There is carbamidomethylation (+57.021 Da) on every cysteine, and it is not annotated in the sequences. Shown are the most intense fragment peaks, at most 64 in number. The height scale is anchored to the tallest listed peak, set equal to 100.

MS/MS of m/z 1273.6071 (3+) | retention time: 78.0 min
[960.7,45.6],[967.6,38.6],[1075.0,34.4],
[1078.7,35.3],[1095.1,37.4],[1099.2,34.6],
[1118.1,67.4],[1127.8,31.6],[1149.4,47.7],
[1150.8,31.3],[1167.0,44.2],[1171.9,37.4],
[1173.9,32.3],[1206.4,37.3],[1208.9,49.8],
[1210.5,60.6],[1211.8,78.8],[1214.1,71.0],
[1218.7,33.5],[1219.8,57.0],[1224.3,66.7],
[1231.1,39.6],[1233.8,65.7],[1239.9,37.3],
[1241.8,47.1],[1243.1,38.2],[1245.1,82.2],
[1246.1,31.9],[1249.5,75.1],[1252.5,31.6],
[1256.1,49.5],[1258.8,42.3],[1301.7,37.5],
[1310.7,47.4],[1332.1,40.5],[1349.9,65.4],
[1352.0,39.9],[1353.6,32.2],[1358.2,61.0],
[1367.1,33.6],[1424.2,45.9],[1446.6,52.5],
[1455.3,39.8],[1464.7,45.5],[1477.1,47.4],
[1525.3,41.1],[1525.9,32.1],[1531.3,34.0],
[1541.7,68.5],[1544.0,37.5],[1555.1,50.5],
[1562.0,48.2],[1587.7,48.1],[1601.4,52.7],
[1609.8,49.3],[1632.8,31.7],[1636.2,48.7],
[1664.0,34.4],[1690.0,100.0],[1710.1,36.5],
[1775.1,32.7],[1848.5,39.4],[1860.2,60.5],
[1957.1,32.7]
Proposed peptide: EQGSPKYLLANGLGSDTDIAVQDDIEEEESLDIVR
ID confidence: strong, 90%
Alternatives: none
Calculated monoisotopic mass: 3817.8382 Da
Mass error: -10.1 ppm
Bond coverage: 9 of 34
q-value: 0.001
Source protein: Ribosome hibernation promotion factor (yvyD, P28368)
Position in protein: 101-135
Species: Bacillus subtilis
Measured neutral mass: 3817.799 Da
Order taken from the database: E1-A10, N11-G12, L13-D16, T17-I19, A20-V21, E28-R35
Identified fragments: 960.7 = y8, 1095.1 = y19(2+), 1218.7 = y10, 1245.1 = b24(2+), 1258.8 = b12, 1367.1 = y25(2+), 1562.0 = y13, 1690.0 = y14, 1860.2 = y16

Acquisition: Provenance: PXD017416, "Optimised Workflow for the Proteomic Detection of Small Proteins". Taxonomy: Bacillus subtilis subsp. subtilis str. 168. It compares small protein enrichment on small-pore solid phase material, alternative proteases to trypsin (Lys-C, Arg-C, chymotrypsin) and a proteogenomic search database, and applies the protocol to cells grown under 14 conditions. Sample conditions: strain: 168 trp+; material: cells (intracellular proteins); extract: Arg-C digest; method: LTQ Orbitrap Elite, CID. The sample was digested using trypsin. Acquired with CID fragmentation. Fragment masses are of low resolution, good to about 0.5 m/z.